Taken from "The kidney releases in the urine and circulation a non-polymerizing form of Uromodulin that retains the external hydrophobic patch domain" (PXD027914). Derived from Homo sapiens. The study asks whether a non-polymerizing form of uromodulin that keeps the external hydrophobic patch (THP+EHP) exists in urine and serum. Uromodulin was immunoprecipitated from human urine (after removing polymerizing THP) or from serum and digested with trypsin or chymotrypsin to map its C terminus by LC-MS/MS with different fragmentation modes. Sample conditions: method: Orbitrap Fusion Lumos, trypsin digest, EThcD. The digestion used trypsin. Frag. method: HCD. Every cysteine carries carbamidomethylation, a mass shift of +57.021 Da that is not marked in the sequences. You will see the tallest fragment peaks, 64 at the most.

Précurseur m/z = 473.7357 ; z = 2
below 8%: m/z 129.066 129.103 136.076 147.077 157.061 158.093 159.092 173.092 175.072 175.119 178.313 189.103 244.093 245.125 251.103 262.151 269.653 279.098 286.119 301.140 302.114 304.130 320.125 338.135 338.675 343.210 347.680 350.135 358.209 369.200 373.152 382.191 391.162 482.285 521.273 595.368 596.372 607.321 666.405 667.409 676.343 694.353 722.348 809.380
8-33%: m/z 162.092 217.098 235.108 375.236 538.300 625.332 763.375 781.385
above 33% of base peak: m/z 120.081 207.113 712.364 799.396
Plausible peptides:
  FSSSYLSR: 99%
Chemical formula: C42H63N11O14 | Error: +1.3 ppm | Intensity explained: 87% | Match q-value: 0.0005 | Peptide ends: one end was not made by the enzyme
Explained peaks: 120.08 Imm-F, 136.08 Imm-Y, 147.08 int SS-28, 157.06 int SS-18, 158.09 y1-17, 175.07 int SS, 175.12 y1, 207.11 a2, 217.10 b2-18, 235.11 b2, 245.13 y2-17, 251.10 int SY, 262.15 y2, 269.65 y4^2+, 304.13 b3-18, 320.13 int SSY-18, 338.14 int SSY, 347.68 y6-18^2+, 358.21 y3-17, 375.24 y3, 391.16 b4-18, 521.27 y4-17, 538.30 y4, 607.32 y5-18, 625.33 y5, 694.35 y6-18, 712.36 y6, 781.39 y7-18, 799.40 y7